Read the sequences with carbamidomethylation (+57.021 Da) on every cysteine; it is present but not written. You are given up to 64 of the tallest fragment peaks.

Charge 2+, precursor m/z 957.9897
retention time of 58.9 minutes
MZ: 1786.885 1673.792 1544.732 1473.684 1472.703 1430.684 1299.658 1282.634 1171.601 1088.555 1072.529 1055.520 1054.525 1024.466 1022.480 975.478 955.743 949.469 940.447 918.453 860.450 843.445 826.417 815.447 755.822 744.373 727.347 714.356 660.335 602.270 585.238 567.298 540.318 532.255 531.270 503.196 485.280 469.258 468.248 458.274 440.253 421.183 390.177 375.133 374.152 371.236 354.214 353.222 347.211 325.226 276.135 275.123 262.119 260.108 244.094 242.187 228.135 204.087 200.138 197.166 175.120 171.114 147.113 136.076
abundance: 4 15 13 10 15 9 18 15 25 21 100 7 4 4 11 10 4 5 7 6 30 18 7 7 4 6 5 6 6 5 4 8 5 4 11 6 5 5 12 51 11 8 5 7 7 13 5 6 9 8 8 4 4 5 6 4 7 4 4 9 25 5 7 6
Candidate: KIENMQVPDSISDSPVR
Est. probability: 99%
Modifications: none; Formula: C80H135N23O29S; Calculated mass: 1913.9517 Da; Error: +6.9 ppm; Bond coverage: 13 of 16; Source protein: Large ribosomal subunit protein uL4 (rplD, Q1Q137); Taxon: Kuenenia stuttgartiensis; Order not shown by the fragments: S10-I11, S12-D13, P15-V16
Fragment assignments:
y1 +R 175.120
y4 +SPV 458.274
y6 +SD 660.335
y8 +SI 860.450
y9 +D 975.478
y10 +P 1072.529
y11 +V 1171.601
y12 +Q 1299.658
y13 +M 1430.684
y15 +EN 1673.792
y16 +I 1786.885
b2 +KI 242.187
b3 +E 371.236
b4 +N 485.280
b6 +MQ 744.373
b7 +V 843.445
b9 +PD 1055.520
b14 1544.732
y3-NH3 354.214
y10-H2O 1054.525
y12-NH3 1282.634
b3-H2O 353.222
b4-NH3 468.248
b6-NH3 727.347
b7-NH3 826.417
a7 815.447
parent-NH3 2+ 949.469
int. QV-CO 200.138
int. QV 228.135
int. EN 244.094
int. MQ 260.108
int. NMQ 374.152
int. ENM 375.133
int. ENMQ 503.196

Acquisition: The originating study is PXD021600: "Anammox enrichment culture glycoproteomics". The study covers Candidatus Kuenenia stuttgartensis and Candidatus Brocadia sapporoensis. Recorded for this sample: material: enrichment culture biomass. The digesting enzyme was trypsin. Instrument: Q Exactive (fragmentation by HCD).